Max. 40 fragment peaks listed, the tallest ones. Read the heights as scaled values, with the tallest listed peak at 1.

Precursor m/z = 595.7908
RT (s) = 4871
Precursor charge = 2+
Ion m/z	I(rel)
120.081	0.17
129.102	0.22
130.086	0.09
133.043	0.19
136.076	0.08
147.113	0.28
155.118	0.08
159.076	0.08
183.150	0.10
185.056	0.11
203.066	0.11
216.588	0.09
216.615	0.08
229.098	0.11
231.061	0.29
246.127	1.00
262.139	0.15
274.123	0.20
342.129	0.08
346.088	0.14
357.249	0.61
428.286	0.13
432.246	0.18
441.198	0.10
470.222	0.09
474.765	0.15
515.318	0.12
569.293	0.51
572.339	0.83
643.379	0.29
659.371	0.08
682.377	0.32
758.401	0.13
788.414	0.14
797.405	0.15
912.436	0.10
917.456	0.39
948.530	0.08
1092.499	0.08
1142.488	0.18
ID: C[Carbamidomethyl]LEENLGIDK (99%)
Chemical formula: C49H83N13O19S
Monoisotopic mass: 1189.5649 Da
Precursor mass error: +1.8 ppm
Protein match: Excitatory amino acid transporter 2 (SLC1A2, P43004)
Residues: 374-383
Protein's organism: Homo sapiens
Residues whose order the peaks leave open: C1-L2, N5-L6, G7-I8
Labelled peaks: [(129.10, "y1-H2O"), (130.09, "y1-NH3"), (133.04, "a1"), (147.11, "y1"), (246.13, "a2"), (262.14, "y2"), (274.12, "b2"), (432.25, "y4"), (659.37, "y6"), (788.41, "y7"), (917.46, "y8")]
Likely also present: KPEDVLDDDDAGSAPLK [z=3] - y3 357.25, y4 428.29, b4 470.22, y5 515.32, b5 569.29, y6 572.34, y7 643.38, b6 682.38, y8 758.40, b7 797.41, b8 912.44, b10 1142.49

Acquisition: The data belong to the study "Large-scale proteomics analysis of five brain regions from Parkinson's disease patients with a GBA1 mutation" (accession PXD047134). The sample analysed here came from Homo sapiens. Conditions of this sample: material: brain tissue; clinical group: idiopathic Parkinson's disease. The enzyme used for digestion was trypsin. The instrument in this experiment was Q Exactive HF; ions were fragmented by HCD.